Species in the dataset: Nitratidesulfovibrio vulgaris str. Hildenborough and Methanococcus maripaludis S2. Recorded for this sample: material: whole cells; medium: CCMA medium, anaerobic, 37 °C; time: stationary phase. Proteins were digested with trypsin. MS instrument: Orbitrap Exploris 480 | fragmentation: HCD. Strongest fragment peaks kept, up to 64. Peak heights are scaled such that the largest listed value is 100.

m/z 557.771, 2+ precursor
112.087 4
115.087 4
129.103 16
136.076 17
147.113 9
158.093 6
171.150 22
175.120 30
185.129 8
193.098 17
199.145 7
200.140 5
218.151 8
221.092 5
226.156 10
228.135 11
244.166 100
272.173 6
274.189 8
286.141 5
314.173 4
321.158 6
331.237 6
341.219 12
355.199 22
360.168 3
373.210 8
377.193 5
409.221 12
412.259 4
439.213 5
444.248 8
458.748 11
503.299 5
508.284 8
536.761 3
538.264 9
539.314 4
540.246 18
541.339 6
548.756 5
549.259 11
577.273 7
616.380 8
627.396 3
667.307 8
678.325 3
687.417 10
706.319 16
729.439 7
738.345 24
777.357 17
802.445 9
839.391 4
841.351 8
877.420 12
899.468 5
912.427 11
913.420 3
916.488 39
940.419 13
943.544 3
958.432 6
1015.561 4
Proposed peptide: GYRAEEAYR (0.99)
Elemental formula: C48H71N15O16
Calculated mass: 1113.5203 Da
Share of listed intensity explained: 34%
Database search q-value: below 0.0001
Protein match: DNA-directed RNA polymerase subunit beta (rpoB1, Q6LXI9)
Species: Methanococcus maripaludis
Measured neutral mass: 1113.527 Da
Interpreted peaks:
m/z 112.087: Imm-R-NH3
m/z 136.076: Imm-Y
m/z 158.093: y1-NH3
m/z 175.120: y1
m/z 193.098: a2
m/z 221.092: b2
m/z 321.158: y2-NH3
m/z 360.168: b3-NH3
m/z 377.193: b3
m/z 409.221: y3
m/z 439.213: y7-NH3 2+
m/z 538.264: y4
m/z 549.259: parent-NH3 2+
m/z 577.273: b5
m/z 667.307: y5
m/z 678.325: a6
m/z 706.319: b6
m/z 738.345: y6
m/z 777.357: b7
m/z 877.420: y7-NH3
m/z 912.427: a8
m/z 940.419: b8
Another precursor seems to contribute: VVNDALEAKR/2 at m/z 557.81, with b2 199.145, y5 616.380, y6 687.417, y7 802.445, y8 916.488, y9 1015.561